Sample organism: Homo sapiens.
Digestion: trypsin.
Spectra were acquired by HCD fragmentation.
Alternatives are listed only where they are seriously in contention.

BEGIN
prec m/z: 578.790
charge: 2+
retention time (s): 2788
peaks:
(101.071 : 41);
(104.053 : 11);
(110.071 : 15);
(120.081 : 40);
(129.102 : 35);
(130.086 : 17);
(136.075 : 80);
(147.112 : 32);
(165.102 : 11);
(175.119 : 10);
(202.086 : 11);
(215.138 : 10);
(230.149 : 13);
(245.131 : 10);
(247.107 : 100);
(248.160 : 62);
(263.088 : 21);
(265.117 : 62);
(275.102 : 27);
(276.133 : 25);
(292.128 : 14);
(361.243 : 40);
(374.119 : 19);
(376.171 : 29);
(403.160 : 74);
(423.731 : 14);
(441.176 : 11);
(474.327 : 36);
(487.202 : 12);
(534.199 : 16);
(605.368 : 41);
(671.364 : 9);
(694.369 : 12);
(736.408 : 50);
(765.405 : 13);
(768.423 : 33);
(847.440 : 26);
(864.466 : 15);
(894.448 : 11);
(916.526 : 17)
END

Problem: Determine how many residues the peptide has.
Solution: 9 residues in total.

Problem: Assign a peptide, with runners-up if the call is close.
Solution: EYQMMLLTK
Probability correct: 99%
Next best: n/a

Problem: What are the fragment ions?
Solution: Q immonium at 101.071 | M immonium at 104.053 | y1-H2O at 129.102 | y1-NH3 at 130.086 | Y immonium at 136.075 | y1 at 147.112 | internal-LT at 215.138 | y2-H2O at 230.149 | internal-ML at 245.131 | y2 at 248.160 | internal-MM at 263.088 | a2 at 265.117 | b2-H2O at 275.102 | internal-YQ at 292.128 | y3 at 361.243 | internal-MML at 376.171 | b3-H2O at 403.160 | y7-H2O^2 at 423.731 | y4 at 474.327 | b4-H2O at 534.199 | y5 at 605.368 | y6 at 736.408 | y7-NH3 at 847.440 | y7 at 864.466